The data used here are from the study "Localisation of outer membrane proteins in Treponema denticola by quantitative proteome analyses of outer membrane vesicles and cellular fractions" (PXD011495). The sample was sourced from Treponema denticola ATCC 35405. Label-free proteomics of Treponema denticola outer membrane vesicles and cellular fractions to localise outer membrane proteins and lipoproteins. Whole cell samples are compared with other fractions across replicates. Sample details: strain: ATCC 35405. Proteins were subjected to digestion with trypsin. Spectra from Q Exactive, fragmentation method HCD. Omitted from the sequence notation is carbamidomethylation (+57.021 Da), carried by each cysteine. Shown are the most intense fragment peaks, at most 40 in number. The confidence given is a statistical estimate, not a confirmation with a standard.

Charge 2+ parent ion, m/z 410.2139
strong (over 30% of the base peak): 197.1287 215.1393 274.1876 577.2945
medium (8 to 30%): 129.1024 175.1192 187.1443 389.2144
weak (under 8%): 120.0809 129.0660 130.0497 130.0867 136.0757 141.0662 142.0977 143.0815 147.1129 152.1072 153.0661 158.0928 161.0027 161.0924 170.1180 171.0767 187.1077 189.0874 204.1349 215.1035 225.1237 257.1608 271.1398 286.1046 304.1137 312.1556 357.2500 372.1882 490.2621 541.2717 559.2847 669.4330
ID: ELSTDVR, probability 99%
Monoisotopic mass: 818.4134 Da
Precursor error: -0.2 ppm
Bonds covered: 5 of 6
Protein: DNA-directed RNA polymerase subunit beta (rpoB, Q73JJ7)
Position in protein: 790-796
Taxon: Treponema denticola
Stretches of unproven order: E1-L2
Ions assigned: 175.1192 is y1; 274.1876 is y2; 389.2144 is y3; 490.2621 is y4; 577.2945 is y5; 158.0928 is y1-17; 257.1608 is y2-17; 372.1882 is y3-17; 559.2847 is y5-18; 225.1237 is b2-18; 312.1556 is b3-18; 215.1393 is a2; 161.0924 is int(ST-28); 171.0767 is int(ST-18); 187.1077 is int(DV-28); 189.0874 is int(ST); 215.1035 is int(DV); 286.1046 is int(STD-18); 304.1137 is int(STD)